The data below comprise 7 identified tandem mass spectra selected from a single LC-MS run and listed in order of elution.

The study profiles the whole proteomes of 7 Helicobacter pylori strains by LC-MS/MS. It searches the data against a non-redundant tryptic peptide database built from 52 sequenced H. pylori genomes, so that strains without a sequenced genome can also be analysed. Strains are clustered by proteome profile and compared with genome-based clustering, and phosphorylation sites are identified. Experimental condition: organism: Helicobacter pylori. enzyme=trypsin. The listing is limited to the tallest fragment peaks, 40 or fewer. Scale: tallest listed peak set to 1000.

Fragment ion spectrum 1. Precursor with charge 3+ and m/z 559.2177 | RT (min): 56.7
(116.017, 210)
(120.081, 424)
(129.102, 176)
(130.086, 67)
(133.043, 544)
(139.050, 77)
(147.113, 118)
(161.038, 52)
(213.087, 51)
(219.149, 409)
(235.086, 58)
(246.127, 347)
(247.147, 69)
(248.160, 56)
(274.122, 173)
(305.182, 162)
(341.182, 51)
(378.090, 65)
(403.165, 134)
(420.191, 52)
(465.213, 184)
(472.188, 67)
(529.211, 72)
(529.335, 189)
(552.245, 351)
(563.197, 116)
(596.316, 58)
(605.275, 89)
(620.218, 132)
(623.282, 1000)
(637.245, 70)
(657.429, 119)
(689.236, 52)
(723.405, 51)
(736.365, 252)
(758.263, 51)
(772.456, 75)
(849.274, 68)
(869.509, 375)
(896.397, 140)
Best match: C[Carbamidomethyl]IEC[Carbamidomethyl]GC[Carbamidomethyl]C[Carbamidomethyl]IASC[Carbamidomethyl]GTK, 99%
Protein: Fumarate reductase iron-sulfur subunit (frdB, O06914)
Taxon: Helicobacter pylori
Order taken from the database: C1-I2
Fragment matches:
(116.017, 210) <unknown>
(120.081, 424) <unknown>
(129.102, 176) <y1-H2O>
(130.086, 67) <y1-NH3>
(133.043, 544) <a1>
(139.050, 77) <unknown>
(147.113, 118) <y1>
(161.038, 52) <unknown>
(213.087, 51) <unknown>
(219.149, 409) <unknown>
(235.086, 58) <unknown>
(246.127, 347) <a2>
(247.147, 69) <unknown>
(248.160, 56) <y2>
(274.122, 173) <b2>
(305.182, 162) <y3>
(341.182, 51) <unknown>
(378.090, 65) <internal-C[Carbamidomethyl]GC[Carbamidomethyl]>
(403.165, 134) <b3>
(420.191, 52) <unknown>
(465.213, 184) <y4>
(472.188, 67) <unknown>
(529.211, 72) <unknown>
(529.335, 189) <unknown>
(552.245, 351) <y5>
(563.197, 116) <b4>
(596.316, 58) <unknown>
(605.275, 89) <y6-H2O>
(620.218, 132) <b5>
(623.282, 1000) <y6>
(637.245, 70) <y11(2+)>
(657.429, 119) <unknown>
(689.236, 52) <unknown>
(723.405, 51) <unknown>
(736.365, 252) <y7>
(758.263, 51) <unknown>
(772.456, 75) <unknown>
(849.274, 68) <unknown>
(869.509, 375) <unknown>
(896.397, 140) <y8>

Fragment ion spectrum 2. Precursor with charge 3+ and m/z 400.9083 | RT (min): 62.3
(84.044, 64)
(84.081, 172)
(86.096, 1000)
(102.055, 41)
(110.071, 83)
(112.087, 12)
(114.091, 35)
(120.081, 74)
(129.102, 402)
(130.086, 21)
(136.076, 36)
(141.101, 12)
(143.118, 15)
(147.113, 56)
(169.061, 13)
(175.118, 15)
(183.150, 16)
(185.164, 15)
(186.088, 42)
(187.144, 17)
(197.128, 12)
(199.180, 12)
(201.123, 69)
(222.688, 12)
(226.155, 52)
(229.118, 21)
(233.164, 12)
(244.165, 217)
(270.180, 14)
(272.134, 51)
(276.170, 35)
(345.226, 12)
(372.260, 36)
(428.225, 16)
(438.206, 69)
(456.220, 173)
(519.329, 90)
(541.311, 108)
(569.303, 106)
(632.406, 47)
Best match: RDPSIIFKPK, 99%
Order taken from the database: R1-D2, P3-S4
Fragment matches:
(84.044, 64) <unknown>
(84.081, 172) <immonium K-NH3>
(86.096, 1000) <immonium L/I>
(102.055, 41) <unknown>
(110.071, 83) <unknown>
(112.087, 12) <immonium R-NH3>
(114.091, 35) <unknown>
(120.081, 74) <immonium F>
(129.102, 402) <y1-H2O>
(130.086, 21) <y1-NH3>
(136.076, 36) <unknown>
(141.101, 12) <unknown>
(143.118, 15) <unknown>
(147.113, 56) <y1>
(169.061, 13) <unknown>
(175.118, 15) <unknown>
(183.150, 16) <unknown>
(185.164, 15) <unknown>
(186.088, 42) <unknown>
(187.144, 17) <unknown>
(197.128, 12) <unknown>
(199.180, 12) <unknown>
(201.123, 69) <internal-SI>
(222.688, 12) <unknown>
(226.155, 52) <y2-H2O>
(229.118, 21) <unknown>
(233.164, 12) <unknown>
(244.165, 217) <y2>
(270.180, 14) <unknown>
(272.134, 51) <b2>
(276.170, 35) <internal-FK>
(345.226, 12) <unknown>
(372.260, 36) <y3>
(428.225, 16) <a4>
(438.206, 69) <b4-H2O>
(456.220, 173) <b4>
(519.329, 90) <y4>
(541.311, 108) <a5>
(569.303, 106) <b5>
(632.406, 47) <unknown>

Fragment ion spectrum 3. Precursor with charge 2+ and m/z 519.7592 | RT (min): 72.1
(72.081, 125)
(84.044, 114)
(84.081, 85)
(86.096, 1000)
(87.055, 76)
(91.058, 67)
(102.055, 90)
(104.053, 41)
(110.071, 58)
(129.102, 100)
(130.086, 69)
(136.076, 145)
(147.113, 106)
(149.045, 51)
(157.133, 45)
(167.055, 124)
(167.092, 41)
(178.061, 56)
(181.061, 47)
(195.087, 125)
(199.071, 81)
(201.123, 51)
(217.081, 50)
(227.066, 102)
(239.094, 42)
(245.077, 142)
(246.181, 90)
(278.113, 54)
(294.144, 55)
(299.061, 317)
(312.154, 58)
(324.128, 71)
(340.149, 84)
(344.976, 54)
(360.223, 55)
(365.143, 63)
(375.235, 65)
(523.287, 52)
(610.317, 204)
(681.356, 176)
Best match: EDLASYNVK, 99%
Order taken from the database: E1-D2
Fragment matches:
(72.081, 125) <immonium V>
(84.044, 114) <immonium E-H2O>
(84.081, 85) <immonium K-NH3>
(86.096, 1000) <immonium L/I>
(87.055, 76) <immonium N>
(91.058, 67) <unknown>
(102.055, 90) <a1>
(104.053, 41) <unknown>
(110.071, 58) <unknown>
(129.102, 100) <y1-H2O>
(130.086, 69) <y1-NH3>
(136.076, 145) <immonium Y>
(147.113, 106) <y1>
(149.045, 51) <unknown>
(157.133, 45) <unknown>
(167.055, 124) <unknown>
(167.092, 41) <unknown>
(178.061, 56) <unknown>
(181.061, 47) <unknown>
(195.087, 125) <unknown>
(199.071, 81) <unknown>
(201.123, 51) <unknown>
(217.081, 50) <a2>
(227.066, 102) <b2-H2O>
(239.094, 42) <unknown>
(245.077, 142) <b2>
(246.181, 90) <y2>
(278.113, 54) <internal-YN>
(294.144, 55) <unknown>
(299.061, 317) <unknown>
(312.154, 58) <unknown>
(324.128, 71) <unknown>
(340.149, 84) <b3-H2O>
(344.976, 54) <unknown>
(360.223, 55) <y3>
(365.143, 63) <internal-SYN>
(375.235, 65) <unknown>
(523.287, 52) <y4>
(610.317, 204) <y5>
(681.356, 176) <y6>

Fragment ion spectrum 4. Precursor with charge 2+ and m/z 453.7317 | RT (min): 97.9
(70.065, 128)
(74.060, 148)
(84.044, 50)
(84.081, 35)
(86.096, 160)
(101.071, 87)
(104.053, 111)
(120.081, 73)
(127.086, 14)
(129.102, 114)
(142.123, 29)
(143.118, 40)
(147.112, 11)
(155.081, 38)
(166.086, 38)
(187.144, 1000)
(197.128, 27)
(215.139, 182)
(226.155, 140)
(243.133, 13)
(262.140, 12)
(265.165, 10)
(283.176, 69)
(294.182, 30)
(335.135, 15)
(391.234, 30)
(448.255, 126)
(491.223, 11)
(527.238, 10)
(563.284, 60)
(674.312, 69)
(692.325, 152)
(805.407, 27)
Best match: TLEDGPKF, 99%
Order taken from the database: none
Fragment matches:
(70.065, 128) <immonium P>
(74.060, 148) <a1>
(84.044, 50) <immonium E-H2O>
(84.081, 35) <immonium K-NH3>
(86.096, 160) <immonium L/I>
(101.071, 87) <unknown>
(104.053, 111) <unknown>
(120.081, 73) <immonium F>
(127.086, 14) <internal-GP-CO>
(129.102, 114) <unknown>
(142.123, 29) <unknown>
(143.118, 40) <unknown>
(147.112, 11) <unknown>
(155.081, 38) <internal-GP>
(166.086, 38) <y1>
(187.144, 1000) <a2>
(197.128, 27) <b2-H2O>
(215.139, 182) <b2>
(226.155, 140) <internal-PK>
(243.133, 13) <internal-LE>
(262.140, 12) <unknown>
(265.165, 10) <unknown>
(283.176, 69) <internal-GPK>
(294.182, 30) <y2>
(335.135, 15) <unknown>
(391.234, 30) <y3>
(448.255, 126) <y4>
(491.223, 11) <unknown>
(527.238, 10) <unknown>
(563.284, 60) <y5>
(674.312, 69) <y6-H2O>
(692.325, 152) <y6>
(805.407, 27) <y7>

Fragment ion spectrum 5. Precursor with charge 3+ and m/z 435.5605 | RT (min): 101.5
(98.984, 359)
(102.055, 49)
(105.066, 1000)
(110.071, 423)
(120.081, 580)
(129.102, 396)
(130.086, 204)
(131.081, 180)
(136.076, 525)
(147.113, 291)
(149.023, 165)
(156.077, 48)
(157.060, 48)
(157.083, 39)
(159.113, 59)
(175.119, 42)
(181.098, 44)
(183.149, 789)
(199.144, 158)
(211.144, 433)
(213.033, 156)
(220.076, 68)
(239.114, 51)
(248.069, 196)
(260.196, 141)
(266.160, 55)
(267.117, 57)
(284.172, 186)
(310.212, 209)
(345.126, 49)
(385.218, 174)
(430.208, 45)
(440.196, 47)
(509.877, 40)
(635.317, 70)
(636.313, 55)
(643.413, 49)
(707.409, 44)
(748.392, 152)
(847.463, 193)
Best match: SC[Carbamidomethyl]PIVLSYTHK, 99%
Order taken from the database: S1-C2, S7-Y8
Fragment matches:
(98.984, 359) <unknown>
(102.055, 49) <unknown>
(105.066, 1000) <unknown>
(110.071, 423) <immonium H>
(120.081, 580) <unknown>
(129.102, 396) <y1-H2O>
(130.086, 204) <y1-NH3>
(131.081, 180) <unknown>
(136.076, 525) <immonium Y>
(147.113, 291) <y1>
(149.023, 165) <unknown>
(156.077, 48) <unknown>
(157.060, 48) <unknown>
(157.083, 39) <unknown>
(159.113, 59) <unknown>
(175.119, 42) <unknown>
(181.098, 44) <unknown>
(183.149, 789) <unknown>
(199.144, 158) <unknown>
(211.144, 433) <unknown>
(213.033, 156) <unknown>
(220.076, 68) <a2>
(239.114, 51) <unknown>
(248.069, 196) <b2>
(260.196, 141) <unknown>
(266.160, 55) <y2-H2O>
(267.117, 57) <unknown>
(284.172, 186) <y2>
(310.212, 209) <internal-PIV>
(345.126, 49) <b3>
(385.218, 174) <y3>
(430.208, 45) <unknown>
(440.196, 47) <b4-H2O>
(509.877, 40) <unknown>
(635.317, 70) <y5>
(636.313, 55) <unknown>
(643.413, 49) <unknown>
(707.409, 44) <unknown>
(748.392, 152) <y6>
(847.463, 193) <y7>

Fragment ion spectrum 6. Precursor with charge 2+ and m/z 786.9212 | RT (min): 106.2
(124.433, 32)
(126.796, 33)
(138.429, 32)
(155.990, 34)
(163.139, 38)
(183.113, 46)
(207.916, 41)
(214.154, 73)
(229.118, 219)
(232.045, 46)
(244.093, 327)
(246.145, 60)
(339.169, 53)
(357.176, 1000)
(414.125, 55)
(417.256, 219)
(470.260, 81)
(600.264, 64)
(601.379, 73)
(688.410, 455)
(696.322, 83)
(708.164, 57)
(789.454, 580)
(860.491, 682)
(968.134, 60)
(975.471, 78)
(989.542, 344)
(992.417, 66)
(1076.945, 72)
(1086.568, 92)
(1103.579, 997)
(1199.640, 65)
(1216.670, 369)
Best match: IDQLNEATSAINRK, 95%
Protein: Cag pathogenicity island protein CagA (CagA, A0A097ZNM1)
Taxon: Helicobacter pylori
Order taken from the database: I1-D2, A10-I11, N12-K14
Fragment matches:
(124.433, 32) <unknown>
(126.796, 33) <unknown>
(138.429, 32) <unknown>
(155.990, 34) <unknown>
(163.139, 38) <unknown>
(183.113, 46) <unknown>
(207.916, 41) <unknown>
(214.154, 73) <unknown>
(229.118, 219) <b2>
(232.045, 46) <unknown>
(244.093, 327) <internal-DQ>
(246.145, 60) <unknown>
(339.169, 53) <b3-H2O>
(357.176, 1000) <b3>
(414.125, 55) <unknown>
(417.256, 219) <y3>
(470.260, 81) <b4>
(600.264, 64) <unknown>
(601.379, 73) <y5>
(688.410, 455) <y6>
(696.322, 83) <b6-NH3>
(708.164, 57) <unknown>
(789.454, 580) <y7>
(860.491, 682) <y8>
(968.134, 60) <unknown>
(975.471, 78) <unknown>
(989.542, 344) <y9>
(992.417, 66) <unknown>
(1076.945, 72) <unknown>
(1086.568, 92) <unknown>
(1103.579, 997) <y10>
(1199.640, 65) <y11-NH3>
(1216.670, 369) <y11>

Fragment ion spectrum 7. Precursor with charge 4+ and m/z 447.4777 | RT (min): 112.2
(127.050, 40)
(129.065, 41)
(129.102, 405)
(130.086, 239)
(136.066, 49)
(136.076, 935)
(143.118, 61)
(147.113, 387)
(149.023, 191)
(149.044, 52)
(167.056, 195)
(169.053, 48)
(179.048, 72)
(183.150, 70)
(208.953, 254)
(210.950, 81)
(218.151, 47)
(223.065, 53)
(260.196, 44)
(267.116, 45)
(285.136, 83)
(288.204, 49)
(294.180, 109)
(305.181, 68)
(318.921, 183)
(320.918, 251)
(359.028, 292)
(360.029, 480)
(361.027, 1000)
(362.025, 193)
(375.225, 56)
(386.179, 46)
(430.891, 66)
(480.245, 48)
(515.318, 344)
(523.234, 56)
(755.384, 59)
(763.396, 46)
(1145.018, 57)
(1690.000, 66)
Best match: HFTHLSTGNYNPLSAK, 90%
Protein: Polyphosphate kinase (ppk, O25654)
Taxon: Helicobacter pylori
Order taken from the database: H1-F2, L5-N11, P12-L13
Fragment matches:
(127.050, 40) <unknown>
(129.065, 41) <unknown>
(129.102, 405) <y1-H2O>
(130.086, 239) <y1-NH3>
(136.066, 49) <unknown>
(136.076, 935) <immonium Y>
(143.118, 61) <unknown>
(147.113, 387) <y1>
(149.023, 191) <unknown>
(149.044, 52) <unknown>
(167.056, 195) <unknown>
(169.053, 48) <unknown>
(179.048, 72) <unknown>
(183.150, 70) <unknown>
(208.953, 254) <unknown>
(210.950, 81) <unknown>
(218.151, 47) <y2>
(223.065, 53) <unknown>
(260.196, 44) <unknown>
(267.116, 45) <unknown>
(285.136, 83) <b2>
(288.204, 49) <unknown>
(294.180, 109) <unknown>
(305.181, 68) <y3>
(318.921, 183) <unknown>
(320.918, 251) <unknown>
(359.028, 292) <unknown>
(360.029, 480) <unknown>
(361.027, 1000) <unknown>
(362.025, 193) <unknown>
(375.225, 56) <unknown>
(386.179, 46) <b3>
(430.891, 66) <unknown>
(480.245, 48) <unknown>
(515.318, 344) <y5>
(523.234, 56) <b4>
(755.384, 59) <unknown>
(763.396, 46) <unknown>
(1145.018, 57) <unknown>
(1690.000, 66) <unknown>